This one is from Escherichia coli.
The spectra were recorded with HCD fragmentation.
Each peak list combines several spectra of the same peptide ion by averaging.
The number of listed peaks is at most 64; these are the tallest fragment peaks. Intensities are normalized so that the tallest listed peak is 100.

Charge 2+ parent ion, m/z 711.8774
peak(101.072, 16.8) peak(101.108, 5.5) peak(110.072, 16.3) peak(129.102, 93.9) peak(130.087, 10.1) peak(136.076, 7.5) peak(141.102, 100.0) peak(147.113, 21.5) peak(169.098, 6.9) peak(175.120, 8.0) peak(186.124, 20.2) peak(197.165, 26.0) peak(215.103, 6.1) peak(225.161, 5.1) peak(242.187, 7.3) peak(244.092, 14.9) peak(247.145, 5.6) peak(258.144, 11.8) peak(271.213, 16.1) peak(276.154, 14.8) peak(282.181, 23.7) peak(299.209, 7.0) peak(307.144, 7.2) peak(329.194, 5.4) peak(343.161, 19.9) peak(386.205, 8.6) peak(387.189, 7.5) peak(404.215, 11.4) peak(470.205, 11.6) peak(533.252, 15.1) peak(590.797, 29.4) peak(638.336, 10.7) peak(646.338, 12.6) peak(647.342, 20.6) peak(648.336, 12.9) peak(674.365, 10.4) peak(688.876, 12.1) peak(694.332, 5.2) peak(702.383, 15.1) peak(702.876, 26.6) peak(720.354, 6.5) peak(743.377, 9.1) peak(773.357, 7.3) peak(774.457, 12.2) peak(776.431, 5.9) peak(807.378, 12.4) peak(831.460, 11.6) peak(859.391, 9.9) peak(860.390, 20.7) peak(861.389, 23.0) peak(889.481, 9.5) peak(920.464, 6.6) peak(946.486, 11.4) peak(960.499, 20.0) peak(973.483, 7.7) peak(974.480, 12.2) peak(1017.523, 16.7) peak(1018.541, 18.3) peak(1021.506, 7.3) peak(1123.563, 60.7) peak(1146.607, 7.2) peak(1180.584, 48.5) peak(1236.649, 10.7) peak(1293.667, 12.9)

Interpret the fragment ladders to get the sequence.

The precursor has m/z 711.8774 and charge 2+, which gives a neutral mass of 1421.740 Da.

y ions, from the C-terminus, starting at water plus a proton (19.018):
y1 147.113: +128.095 = K
y2 276.154: +129.041 = E
y3 404.215: +128.061 = Q
y4 533.252: +129.037 = E
y5 646.338: +113.086 = L/I
y(n) 960.499: +314.161 = maybe K + W; order not shown
y(n) 1123.563: +163.064 = Y
y(n) 1236.649: +113.086 = L/I
Last y ion to MH+: 186.10 = maybe W, or S + V; order not shown

Putting the steps together: (186.10 Da)LY(314.161 Da)LEQEK. This is not a full sequence. Any L could be I.

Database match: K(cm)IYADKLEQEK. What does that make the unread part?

186.10 = K(cm) (calculated 186.100)
314.161 = ADK (calculated 314.159)
Whole peptide: calculated 1421.740 Da, measured 1421.740.

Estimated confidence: high
Ions assigned:
101.072 Imm-Q
101.108 Imm-K
129.102 y1-H2O
130.087 y1-NH3
136.076 Imm-Y
147.113 y1
258.144 y2-H2O
276.154 y2
282.181 b2-H2O
386.205 y3-H2O
387.189 y3-NH3
404.215 y3
533.252 y4
646.338 y5
702.876 p-H2O++
960.499 y8
1123.563 y9
1236.649 y10